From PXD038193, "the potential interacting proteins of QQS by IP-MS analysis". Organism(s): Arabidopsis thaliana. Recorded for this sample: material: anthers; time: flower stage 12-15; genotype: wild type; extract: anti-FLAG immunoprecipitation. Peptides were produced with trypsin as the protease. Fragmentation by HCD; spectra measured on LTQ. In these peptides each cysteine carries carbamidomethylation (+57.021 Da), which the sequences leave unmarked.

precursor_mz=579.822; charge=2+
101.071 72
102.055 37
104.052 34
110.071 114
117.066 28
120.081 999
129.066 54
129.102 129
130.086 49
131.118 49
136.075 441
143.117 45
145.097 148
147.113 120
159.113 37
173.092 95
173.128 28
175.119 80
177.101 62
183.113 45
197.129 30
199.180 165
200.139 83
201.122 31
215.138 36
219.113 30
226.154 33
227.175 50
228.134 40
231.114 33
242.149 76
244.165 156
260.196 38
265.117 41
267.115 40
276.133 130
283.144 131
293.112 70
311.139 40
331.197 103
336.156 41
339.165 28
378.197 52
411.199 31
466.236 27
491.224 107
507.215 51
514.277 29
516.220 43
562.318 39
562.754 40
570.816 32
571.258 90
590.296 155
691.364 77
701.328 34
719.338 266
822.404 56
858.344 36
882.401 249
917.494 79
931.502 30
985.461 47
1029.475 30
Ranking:
#1 IQAELQSELK (confidence 60%)
#2 something else (confidence 40%)
Neutral mass: 1157.629 Da
Annotation:
* 147.113 = y(1) +K
* 260.196 = y(2) +L
* 917.494 = y(8)
* 242.149 = b(2) +IQ
* 129.102 = y(1)-H2O
* 130.086 = y(1)-NH3
* 514.277 = y(9)-H2O^2
* 570.816 = precursor-H2O^2
* 101.071 = imm(Q)
* 102.055 = imm(E)